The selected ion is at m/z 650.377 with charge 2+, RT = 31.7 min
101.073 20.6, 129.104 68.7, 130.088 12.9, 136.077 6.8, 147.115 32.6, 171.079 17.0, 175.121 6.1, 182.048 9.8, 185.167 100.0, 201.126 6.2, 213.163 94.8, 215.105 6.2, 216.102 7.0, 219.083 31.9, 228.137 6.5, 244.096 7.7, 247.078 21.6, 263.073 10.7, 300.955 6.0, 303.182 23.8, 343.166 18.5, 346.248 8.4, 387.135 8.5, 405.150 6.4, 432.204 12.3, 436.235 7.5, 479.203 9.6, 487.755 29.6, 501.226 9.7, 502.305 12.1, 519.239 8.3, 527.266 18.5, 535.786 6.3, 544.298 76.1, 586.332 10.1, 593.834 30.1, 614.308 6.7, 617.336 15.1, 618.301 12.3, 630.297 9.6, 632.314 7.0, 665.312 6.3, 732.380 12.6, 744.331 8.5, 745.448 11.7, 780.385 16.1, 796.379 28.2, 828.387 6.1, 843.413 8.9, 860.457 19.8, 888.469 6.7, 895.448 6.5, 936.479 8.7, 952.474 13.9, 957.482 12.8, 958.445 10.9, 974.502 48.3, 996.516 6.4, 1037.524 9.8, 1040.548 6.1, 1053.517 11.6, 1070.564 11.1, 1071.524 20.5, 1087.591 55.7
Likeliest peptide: IVINDKDQNLK (0.99)
Formula: C56H98N16O19
Neutral mass: 1298.739 Da
Annotated peaks:
101.073 imm. Q
129.104 y1-H2O
130.088 y1-NH3
147.115 y1
185.167 a2
213.163 b2
216.102 int DQ-CO
228.137 int IN
244.096 int DQ
343.166 int IND
487.755 y8 2+
502.305 y4
535.786 y9-NH3 2+
544.298 y9 2+
593.834 y10 2+
617.336 y5
860.457 y7
957.482 y8-NH3
974.502 y8
1040.548 b9
1070.564 y9-NH3
1087.591 y9
Probable co-eluting peptide: DMTGVGM(+15.99)MDAKK/2 at m/z 650.30, with b2 247.078, y3 346.248, b4 405.150, y7 796.379, y8 895.448, y9 952.474, y10 1053.517

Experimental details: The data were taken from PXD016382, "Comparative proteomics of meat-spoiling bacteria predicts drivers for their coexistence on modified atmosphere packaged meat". The sample: material: bacterial cells; medium: meat simulation medium; time: exponential growth phase. Protease: trypsin. The instrument in this experiment was Q Exactive HF-X; ions were fragmented by HCD.